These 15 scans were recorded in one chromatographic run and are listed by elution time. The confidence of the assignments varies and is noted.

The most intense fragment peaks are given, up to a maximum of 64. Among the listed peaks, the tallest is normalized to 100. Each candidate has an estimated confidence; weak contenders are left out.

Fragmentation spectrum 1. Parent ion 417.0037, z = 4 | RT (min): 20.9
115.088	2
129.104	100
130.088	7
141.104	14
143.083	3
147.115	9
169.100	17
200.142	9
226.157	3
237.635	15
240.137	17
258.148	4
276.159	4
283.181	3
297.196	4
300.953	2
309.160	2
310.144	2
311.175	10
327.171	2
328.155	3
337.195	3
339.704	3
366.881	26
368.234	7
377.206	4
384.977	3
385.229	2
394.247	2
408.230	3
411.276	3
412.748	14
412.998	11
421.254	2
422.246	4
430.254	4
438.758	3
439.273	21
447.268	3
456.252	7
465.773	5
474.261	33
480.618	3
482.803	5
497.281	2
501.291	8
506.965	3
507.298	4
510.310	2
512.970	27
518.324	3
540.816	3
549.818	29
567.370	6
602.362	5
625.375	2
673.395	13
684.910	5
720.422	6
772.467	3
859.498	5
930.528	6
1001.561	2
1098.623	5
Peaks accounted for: 147.115 [y1] | 276.159 [y2] | 377.206 [y3] | 474.261 [y4] | 237.635 [y4^2] | 602.362 [y5] | 673.395 [y6] | 772.467 [y7] | 859.498 [y8] | 430.254 [y8^2] | 930.528 [y9] | 465.773 [y9^2] | 501.291 [y10^2] | 1098.623 [y11] | 549.818 [y11^2] | 366.881 [y11^3] | 684.910 [y14^2] | 720.422 [y15^2] | 480.618 [y15^3] | 512.970 [y16^3] | 384.977 [y16^4] | 226.157 [b2] | 297.196 [b3] | 368.234 [b4] | 439.273 [b5] | 567.370 [b6] | 447.268 [b10^2] | 506.965 [b16^3] | 129.104 [y1-18] | 130.088 [y1-17] | 258.148 [y2-18] | 456.252 [y4-18] | 540.816 [y11-18^2] | 422.246 [b5-17] | 438.758 [b10-17^2] | 411.276 [a5] | 412.748 [precursor-17^4] | 115.088 [int. AA-28] | 141.104 [int. PA-28] | 143.083 [int. AA] | 169.100 [int. PA] | 200.142 [int. AK] | 240.137 [int. PAA] | 310.144 [int. PTE-18] | 311.175 [int. PAAA] | 327.171 [int. PAAS] | 328.155 [int. PTE] | 497.281 [int. PAASVA] | 385.229 [y16^4 13C] | 412.998 [precursor-17^4 13C] | 507.298 [b16^3 13C]
Call: KPAAAKPAASVAKPTEK (almost certain)
Bonds covered: 16 of 16; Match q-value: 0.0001; Neutral mass: 1663.986 Da

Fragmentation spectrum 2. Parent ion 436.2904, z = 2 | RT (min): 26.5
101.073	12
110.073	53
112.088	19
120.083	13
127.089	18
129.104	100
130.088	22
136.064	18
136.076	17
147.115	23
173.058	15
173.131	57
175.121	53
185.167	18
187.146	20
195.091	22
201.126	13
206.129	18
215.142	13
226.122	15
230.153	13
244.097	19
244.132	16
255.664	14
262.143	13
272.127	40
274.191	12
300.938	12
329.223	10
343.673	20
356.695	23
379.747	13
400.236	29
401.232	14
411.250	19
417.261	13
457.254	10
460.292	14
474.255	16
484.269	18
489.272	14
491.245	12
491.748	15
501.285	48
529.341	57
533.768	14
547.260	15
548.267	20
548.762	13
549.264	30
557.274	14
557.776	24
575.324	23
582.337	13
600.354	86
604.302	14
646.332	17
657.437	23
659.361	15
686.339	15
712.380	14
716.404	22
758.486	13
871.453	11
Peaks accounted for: 147.115 [y1] | 529.341 [y5] | 657.437 [y6] | 329.223 [y6^2] | 758.486 [y7] | 379.747 [y7^2] | 215.142 [b2] | 129.104 [y1-18] | 130.088 [y1-17] | 230.153 [y2-18] | 187.146 [a2]
Call: LTKPAITK (more likely than not)
Neutral mass: 870.566 Da

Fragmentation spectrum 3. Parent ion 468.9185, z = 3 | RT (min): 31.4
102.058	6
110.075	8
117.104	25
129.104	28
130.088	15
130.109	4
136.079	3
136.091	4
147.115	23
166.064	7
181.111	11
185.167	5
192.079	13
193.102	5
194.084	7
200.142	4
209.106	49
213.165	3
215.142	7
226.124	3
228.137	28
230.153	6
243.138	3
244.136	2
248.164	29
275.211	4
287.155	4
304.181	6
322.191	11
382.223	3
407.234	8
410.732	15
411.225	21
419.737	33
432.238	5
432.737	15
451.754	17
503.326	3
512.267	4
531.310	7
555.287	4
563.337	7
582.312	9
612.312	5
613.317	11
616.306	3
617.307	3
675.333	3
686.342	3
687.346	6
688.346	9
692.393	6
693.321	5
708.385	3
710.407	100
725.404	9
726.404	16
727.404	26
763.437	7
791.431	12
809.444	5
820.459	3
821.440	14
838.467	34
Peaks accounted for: 147.115 [y1] | 275.211 [y2] | 503.326 [y4] | 129.104 [y1-18] | 130.088 [y1-17] | 555.287 [b5-18] | 130.109 [y1-18 13C]
Call: ESDKLEAELDKK (less likely)
Neutral mass: 1403.734 Da

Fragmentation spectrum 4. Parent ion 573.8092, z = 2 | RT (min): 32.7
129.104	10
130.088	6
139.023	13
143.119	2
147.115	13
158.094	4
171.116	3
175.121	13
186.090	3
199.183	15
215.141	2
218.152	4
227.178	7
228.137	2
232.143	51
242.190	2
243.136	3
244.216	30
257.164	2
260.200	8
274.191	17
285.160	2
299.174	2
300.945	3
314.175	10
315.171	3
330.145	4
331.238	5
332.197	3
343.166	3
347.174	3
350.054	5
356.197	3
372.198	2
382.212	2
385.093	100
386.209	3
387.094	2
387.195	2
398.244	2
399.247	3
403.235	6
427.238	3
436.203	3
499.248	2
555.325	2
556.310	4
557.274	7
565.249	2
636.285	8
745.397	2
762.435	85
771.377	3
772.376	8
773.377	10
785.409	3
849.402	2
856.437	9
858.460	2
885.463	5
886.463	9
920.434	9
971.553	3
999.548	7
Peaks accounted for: 175.121 [y1] | 436.203 [y4] | 565.249 [y5] | 636.285 [y6] | 849.402 [y8] | 920.434 [y9] | 227.178 [b2] | 158.094 [y1-17] | 856.437 [y9-64] | 199.183 [a2]
Call: IIANVAEGGM[+15.9949]R (highly likely)
Bonds covered: 6 of 10; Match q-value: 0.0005; Neutral mass: 1145.604 Da

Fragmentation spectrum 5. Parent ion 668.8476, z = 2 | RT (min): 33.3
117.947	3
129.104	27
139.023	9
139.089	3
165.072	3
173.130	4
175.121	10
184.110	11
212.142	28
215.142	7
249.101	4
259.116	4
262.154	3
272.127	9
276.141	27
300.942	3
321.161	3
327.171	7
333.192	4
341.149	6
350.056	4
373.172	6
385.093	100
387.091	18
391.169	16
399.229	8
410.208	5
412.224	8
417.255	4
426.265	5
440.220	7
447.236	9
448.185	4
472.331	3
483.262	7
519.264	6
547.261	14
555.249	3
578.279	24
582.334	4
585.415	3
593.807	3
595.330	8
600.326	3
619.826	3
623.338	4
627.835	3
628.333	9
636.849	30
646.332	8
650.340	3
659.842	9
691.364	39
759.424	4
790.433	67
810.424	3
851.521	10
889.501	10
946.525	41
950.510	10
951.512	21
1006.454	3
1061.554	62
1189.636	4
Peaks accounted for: 175.121 [y1] | 262.154 [y2] | 333.192 [y3] | 447.236 [y4] | 578.279 [y5] | 691.364 [y6] | 790.433 [y7] | 889.501 [y8] | 946.525 [y9] | 1061.554 [y10] | 595.330 [y11^2] | 276.141 [b2] | 391.169 [b3] | 547.261 [b5] | 646.332 [b6] | 212.142 [b2-64] | 259.116 [b2-17] | 327.171 [b3-64] | 483.262 [b5-64] | 582.334 [b6-64] | 519.264 [a5] | 636.849 [precursor-64^2] | 659.842 [precursor-18^2] | 272.127 [int. DGV]
Call: M[+15.9949]KDGVVIMNASR (almost certain)
Bonds covered: 11 of 11; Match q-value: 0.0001; Neutral mass: 1335.681 Da

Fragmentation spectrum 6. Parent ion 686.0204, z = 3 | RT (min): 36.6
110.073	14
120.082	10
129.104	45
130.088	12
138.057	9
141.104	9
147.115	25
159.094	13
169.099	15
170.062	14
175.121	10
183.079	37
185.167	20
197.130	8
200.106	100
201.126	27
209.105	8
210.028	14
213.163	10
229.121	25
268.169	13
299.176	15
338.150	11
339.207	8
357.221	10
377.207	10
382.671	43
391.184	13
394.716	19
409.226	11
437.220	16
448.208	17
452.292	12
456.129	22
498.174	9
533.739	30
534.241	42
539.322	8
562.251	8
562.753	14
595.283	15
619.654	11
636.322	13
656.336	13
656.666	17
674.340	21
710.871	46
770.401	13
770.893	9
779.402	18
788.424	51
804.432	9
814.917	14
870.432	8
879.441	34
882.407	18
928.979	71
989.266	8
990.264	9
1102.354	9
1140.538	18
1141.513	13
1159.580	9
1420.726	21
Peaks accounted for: 147.115 [y1] | 377.207 [y3] | 788.424 [y7] | 394.716 [y7^2] | 1420.726 [y12] | 710.871 [y12^2] | 779.402 [y13^2] | 814.917 [y14^2] | 879.441 [y15^2] | 928.979 [y16^2] | 619.654 [y16^3] | 200.106 [b2] | 299.176 [b3] | 636.322 [b6] | 1140.538 [b10] | 129.104 [y1-18] | 130.088 [y1-17] | 674.340 [y6-17] | 770.893 [y13-17^2] | 870.432 [y15-18^2] | 183.079 [b2-17] | 562.251 [b10-17^2] | 201.126 [int. VT] | 209.105 [int. AH] | 229.121 [int. VE] | 338.150 [int. EAH] | 437.220 [int. VEAH] | 110.073 [H immonium] | 120.082 [F immonium]
Call: AQVEAHPEMFKPQSVTEK (highly likely)
Bonds covered: 9 of 17; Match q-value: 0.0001; Neutral mass: 2055.039 Da

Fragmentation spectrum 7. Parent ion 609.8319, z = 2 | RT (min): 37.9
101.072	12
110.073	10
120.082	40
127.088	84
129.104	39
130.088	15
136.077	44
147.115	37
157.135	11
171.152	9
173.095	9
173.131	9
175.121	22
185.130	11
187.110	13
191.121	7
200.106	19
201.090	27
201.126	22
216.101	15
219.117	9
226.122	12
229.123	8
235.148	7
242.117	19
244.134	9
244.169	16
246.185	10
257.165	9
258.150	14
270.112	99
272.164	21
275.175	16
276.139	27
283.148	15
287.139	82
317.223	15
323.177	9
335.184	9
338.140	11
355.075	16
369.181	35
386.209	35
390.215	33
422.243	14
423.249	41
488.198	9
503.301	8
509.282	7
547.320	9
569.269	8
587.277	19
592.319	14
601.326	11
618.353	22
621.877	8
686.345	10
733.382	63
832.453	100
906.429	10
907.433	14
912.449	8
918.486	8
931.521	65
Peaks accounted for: no ion series assigned
Call: no confident match
Neutral mass: 1217.649 Da

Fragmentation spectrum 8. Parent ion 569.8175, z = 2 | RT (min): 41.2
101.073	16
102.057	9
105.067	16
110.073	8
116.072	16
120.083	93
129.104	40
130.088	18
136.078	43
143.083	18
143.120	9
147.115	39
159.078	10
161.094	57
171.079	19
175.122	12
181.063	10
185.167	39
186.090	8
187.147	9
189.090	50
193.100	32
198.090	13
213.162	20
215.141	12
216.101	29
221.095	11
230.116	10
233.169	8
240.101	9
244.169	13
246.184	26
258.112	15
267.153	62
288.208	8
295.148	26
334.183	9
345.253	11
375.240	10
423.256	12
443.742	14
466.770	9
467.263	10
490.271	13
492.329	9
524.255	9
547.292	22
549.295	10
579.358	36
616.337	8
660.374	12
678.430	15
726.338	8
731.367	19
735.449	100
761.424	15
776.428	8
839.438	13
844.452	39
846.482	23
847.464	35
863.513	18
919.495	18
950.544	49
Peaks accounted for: no ion series assigned
Call: no peptide assigned
Neutral mass: 1137.620 Da

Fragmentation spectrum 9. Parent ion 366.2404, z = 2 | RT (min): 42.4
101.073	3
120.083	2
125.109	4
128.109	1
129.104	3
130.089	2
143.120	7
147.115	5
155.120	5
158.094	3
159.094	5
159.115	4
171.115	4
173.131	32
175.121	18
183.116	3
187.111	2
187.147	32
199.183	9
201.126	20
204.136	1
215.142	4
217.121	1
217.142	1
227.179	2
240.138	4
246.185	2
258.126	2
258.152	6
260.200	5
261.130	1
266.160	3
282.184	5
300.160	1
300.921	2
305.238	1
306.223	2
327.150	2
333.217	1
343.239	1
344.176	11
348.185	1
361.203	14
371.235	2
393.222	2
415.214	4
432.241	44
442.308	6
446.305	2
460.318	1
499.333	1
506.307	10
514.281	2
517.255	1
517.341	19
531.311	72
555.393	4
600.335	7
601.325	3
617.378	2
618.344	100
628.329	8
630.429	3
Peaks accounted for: 147.115 [y1] | 260.200 [y2] | 460.318 [y4] | 517.341 [y5] | 630.429 [y6] | 215.142 [b2] | 129.104 [y1-18] | 130.089 [y1-17] | 442.308 [y4-18] | 499.333 [y5-18] | 187.147 [a2]
Call: TLGSILK (highly likely)
Bonds covered: 5 of 6; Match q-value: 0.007; Neutral mass: 730.466 Da

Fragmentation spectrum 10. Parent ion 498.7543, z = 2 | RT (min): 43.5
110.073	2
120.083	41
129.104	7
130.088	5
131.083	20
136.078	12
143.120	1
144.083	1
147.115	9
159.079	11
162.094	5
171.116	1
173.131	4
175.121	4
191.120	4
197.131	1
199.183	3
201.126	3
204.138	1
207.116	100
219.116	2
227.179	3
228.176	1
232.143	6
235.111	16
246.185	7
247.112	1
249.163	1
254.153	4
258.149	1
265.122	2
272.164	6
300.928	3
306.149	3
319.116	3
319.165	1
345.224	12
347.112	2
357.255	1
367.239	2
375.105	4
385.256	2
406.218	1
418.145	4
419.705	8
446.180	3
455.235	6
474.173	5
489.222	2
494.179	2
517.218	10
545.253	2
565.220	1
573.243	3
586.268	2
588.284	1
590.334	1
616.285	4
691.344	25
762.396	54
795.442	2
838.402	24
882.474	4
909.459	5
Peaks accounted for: no ion series assigned
Call: no peptide assigned
Neutral mass: 995.494 Da

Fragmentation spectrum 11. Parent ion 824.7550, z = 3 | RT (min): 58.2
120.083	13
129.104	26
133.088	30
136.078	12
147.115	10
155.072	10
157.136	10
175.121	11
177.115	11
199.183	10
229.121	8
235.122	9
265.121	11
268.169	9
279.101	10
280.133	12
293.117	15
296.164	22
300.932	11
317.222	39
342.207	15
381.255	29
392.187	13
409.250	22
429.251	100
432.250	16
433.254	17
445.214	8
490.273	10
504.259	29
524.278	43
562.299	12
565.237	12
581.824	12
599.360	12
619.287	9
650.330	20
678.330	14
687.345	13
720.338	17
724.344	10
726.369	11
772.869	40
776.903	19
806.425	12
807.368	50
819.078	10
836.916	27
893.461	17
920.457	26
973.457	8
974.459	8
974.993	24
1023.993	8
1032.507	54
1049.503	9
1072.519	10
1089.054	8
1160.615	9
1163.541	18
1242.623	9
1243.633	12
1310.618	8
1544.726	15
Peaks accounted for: 175.121 [y1] | 504.259 [y4] | 619.287 [y5] | 720.338 [y6] | 807.368 [y7] | 920.457 [y8] | 1049.503 [y9] | 1163.541 [y10] | 1310.618 [y11] | 724.344 [y12^2] | 1544.726 [y13] | 772.869 [y13^2] | 836.916 [y14^2] | 893.461 [y15^2] | 974.993 [y16^2] | 1032.507 [y17^2] | 1089.054 [y18^2] | 726.369 [y18^3] | 296.164 [b3] | 409.250 [b4] | 524.278 [b5] | 687.345 [b6] | 581.824 [b10^2] | 776.903 [b13^2] | 1023.993 [y17-17^2] | 268.169 [a3] | 381.255 [a4] | 819.078 [precursor-17^3] | 229.121 [int. ID] | 235.122 [int. PH] | 279.101 [int. DY] | 342.207 [int. LID] | 392.187 [int. IDY] | 120.083 [F immonium] | 136.078 [Y immonium]
Call: [-17.0265]-QALIDYLKPHFNELSTDSQNR (almost certain)
Bonds covered: 16 of 20; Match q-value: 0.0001; Neutral mass: 2471.243 Da

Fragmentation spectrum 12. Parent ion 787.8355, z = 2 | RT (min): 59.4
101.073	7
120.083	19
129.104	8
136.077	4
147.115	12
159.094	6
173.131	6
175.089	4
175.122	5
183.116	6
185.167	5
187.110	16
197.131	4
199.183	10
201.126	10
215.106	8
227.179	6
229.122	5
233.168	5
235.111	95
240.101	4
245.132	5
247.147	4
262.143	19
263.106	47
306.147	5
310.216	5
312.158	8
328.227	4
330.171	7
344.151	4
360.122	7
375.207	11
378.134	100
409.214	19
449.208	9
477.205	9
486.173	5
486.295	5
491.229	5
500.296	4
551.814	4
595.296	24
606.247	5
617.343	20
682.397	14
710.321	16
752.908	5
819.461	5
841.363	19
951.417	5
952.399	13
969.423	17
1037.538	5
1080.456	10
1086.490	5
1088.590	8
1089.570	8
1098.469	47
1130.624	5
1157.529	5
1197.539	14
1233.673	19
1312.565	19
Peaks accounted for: 147.115 [y1] | 262.143 [y2] | 409.214 [y3] | 595.296 [y4] | 710.321 [y5] | 841.363 [y6] | 969.423 [y7] | 1098.469 [y8] | 1197.539 [y9] | 1312.565 [y10] | 263.106 [b2] | 378.134 [b3] | 477.205 [b4] | 606.247 [b5] | 129.104 [y1-18] | 951.417 [y7-18] | 952.399 [y7-17] | 1080.456 [y8-18] | 360.122 [b3-18] | 235.111 [a2] | 449.208 [a4] | 187.110 [int. DV-28] | 201.126 [int. VE-28] | 215.106 [int. DV] | 229.122 [int. VE] | 344.151 [int. DVE] | 101.073 [Q immonium] | 120.083 [F immonium] | 159.094 [W immonium]
Call: DFDVEQMDWFDK (almost certain)
Bonds covered: 10 of 11; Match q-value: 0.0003; Neutral mass: 1573.656 Da

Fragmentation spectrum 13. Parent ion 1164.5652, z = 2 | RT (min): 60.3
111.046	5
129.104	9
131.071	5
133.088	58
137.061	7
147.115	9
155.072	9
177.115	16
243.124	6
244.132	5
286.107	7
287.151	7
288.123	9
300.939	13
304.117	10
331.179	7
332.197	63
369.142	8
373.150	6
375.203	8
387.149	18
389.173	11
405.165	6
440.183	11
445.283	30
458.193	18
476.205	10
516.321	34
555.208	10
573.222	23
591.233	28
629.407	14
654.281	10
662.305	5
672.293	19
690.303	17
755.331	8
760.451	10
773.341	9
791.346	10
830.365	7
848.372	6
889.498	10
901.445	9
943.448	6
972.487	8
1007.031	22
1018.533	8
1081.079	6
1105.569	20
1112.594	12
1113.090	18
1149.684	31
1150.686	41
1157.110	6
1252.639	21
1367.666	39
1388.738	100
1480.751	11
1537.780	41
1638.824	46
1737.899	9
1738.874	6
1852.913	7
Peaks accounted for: 147.115 [y1] | 332.197 [y3] | 445.283 [y4] | 516.321 [y5] | 629.407 [y6] | 760.451 [y7] | 889.498 [y8] | 1018.533 [y9] | 1105.569 [y10] | 1252.639 [y11] | 1367.666 [y12] | 1480.751 [y13] | 1537.780 [y14] | 1638.824 [y15] | 1737.899 [y16] | 1852.913 [y17] | 304.117 [b3] | 405.165 [b4] | 476.205 [b5] | 591.233 [b6] | 690.303 [b7] | 791.346 [b8] | 848.372 [b9] | 129.104 [y1-18] | 286.107 [b3-18] | 458.193 [b5-18] | 573.222 [b6-18] | 672.293 [b7-18] | 773.341 [b8-18] | 830.365 [b9-18] | 943.448 [b10-18] | 662.305 [a7] | 288.123 [int. TAD] | 389.173 [int. DTTA]
Call: SDTTADVTGLDFSEEMLAIGQK (almost certain)
Bonds covered: 18 of 21; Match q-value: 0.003; Neutral mass: 2327.116 Da

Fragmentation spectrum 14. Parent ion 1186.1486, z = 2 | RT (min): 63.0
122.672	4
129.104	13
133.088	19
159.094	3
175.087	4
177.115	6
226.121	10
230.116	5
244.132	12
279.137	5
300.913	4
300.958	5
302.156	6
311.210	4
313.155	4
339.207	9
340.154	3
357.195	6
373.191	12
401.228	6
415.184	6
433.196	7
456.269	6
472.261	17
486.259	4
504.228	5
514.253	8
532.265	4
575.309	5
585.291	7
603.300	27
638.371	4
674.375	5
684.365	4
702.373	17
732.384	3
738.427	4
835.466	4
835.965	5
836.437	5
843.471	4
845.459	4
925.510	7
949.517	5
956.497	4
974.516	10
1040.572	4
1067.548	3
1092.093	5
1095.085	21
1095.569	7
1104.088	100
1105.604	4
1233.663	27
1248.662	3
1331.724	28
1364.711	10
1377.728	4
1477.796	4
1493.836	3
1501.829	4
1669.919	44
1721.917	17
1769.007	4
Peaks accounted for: 1331.724 [y12] | 1501.829 [y14] | 1669.919 [y16] | 835.466 [y16^2] | 1769.007 [y17] | 357.195 [b3] | 456.269 [b4] | 603.300 [b5] | 702.373 [b6] | 1040.572 [b10] | 129.104 [y1-18] | 949.517 [y18-18^2] | 1092.093 [y20-18^2] | 585.291 [b5-18] | 638.371 [b6-64] | 684.365 [b6-18] | 575.309 [a5] | 674.375 [a6] | 226.121 [int. PAG] | 313.155 [int. PTN] | 339.207 [int. PAGI] | 433.196 [int. WVM[+15.9949]] | 532.265 [int. VWVM[+15.9949]] | 159.094 [W immonium] | 835.965 [y16^2 13C]
Call: AVWVM[+15.9949]VPAGIPTNSTIDTLIEK (highly likely)
Bonds covered: 6 of 21; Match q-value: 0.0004; Neutral mass: 2370.283 Da

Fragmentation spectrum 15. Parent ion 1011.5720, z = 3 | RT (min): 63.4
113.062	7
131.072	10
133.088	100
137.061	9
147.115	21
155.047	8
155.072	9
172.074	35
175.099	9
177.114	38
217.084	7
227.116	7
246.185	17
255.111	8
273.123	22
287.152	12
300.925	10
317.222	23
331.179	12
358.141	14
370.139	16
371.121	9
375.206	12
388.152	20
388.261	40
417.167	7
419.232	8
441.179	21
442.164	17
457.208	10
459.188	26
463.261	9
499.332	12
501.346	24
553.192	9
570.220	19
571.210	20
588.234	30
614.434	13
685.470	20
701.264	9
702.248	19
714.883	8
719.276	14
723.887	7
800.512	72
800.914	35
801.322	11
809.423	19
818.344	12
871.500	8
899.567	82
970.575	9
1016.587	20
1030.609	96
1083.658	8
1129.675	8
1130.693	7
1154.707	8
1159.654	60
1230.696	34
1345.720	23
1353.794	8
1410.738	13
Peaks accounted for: no ion series assigned
Call: unidentified
Neutral mass: 3031.694 Da

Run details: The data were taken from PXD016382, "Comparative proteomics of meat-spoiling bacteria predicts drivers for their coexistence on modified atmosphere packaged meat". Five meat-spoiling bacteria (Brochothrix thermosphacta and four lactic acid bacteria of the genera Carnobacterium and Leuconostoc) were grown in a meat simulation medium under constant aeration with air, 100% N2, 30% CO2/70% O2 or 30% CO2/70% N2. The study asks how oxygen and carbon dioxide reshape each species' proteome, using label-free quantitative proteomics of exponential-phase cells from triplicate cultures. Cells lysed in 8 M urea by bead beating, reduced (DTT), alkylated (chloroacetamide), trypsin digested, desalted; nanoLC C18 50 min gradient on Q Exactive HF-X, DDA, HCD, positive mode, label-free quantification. The sample: material: bacterial cells; medium: meat simulation medium; time: exponential growth phase. Digestion: trypsin. MS/MS on Q Exactive HF-X, fragmentation by HCD.